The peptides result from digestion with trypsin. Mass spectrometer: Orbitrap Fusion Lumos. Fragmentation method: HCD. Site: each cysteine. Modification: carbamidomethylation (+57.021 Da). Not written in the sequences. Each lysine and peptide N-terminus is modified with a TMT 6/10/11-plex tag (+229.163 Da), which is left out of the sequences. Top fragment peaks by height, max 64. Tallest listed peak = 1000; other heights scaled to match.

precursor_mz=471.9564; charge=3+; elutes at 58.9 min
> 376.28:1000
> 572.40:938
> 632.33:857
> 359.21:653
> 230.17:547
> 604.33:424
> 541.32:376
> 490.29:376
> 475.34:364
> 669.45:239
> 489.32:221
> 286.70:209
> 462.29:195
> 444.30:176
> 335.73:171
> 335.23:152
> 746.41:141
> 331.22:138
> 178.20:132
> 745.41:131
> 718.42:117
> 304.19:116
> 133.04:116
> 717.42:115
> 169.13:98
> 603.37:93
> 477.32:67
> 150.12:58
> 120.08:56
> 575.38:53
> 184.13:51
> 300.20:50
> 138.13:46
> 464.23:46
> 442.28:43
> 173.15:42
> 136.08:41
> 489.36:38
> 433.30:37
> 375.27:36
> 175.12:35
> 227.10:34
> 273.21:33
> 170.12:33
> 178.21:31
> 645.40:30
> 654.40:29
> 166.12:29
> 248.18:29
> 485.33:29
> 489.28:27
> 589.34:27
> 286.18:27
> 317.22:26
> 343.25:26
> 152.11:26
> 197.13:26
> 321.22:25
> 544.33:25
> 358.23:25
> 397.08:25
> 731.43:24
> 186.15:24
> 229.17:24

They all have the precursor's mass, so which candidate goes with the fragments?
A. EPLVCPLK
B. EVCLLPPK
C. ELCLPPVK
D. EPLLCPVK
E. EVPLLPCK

Candidate C. For the b and y ions, the match counts are 3 for A, 2 for B, 9 for C, 5 for D and 2 for E.

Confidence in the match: 0.99
Peak identities: {"133.04": "imm. C(cam)", "169.13": "PV-CO internal", "197.13": "PV internal", "230.17": "intact tag", "286.70": "y3++", "331.22": "a1", "335.23": "y4++", "359.21": "b1", "376.28": "y1", "444.30": "a2", "475.34": "y2", "572.40": "y3", "604.33": "a3", "632.33": "b3", "669.45": "y4", "717.42": "a4", "745.41": "b4"}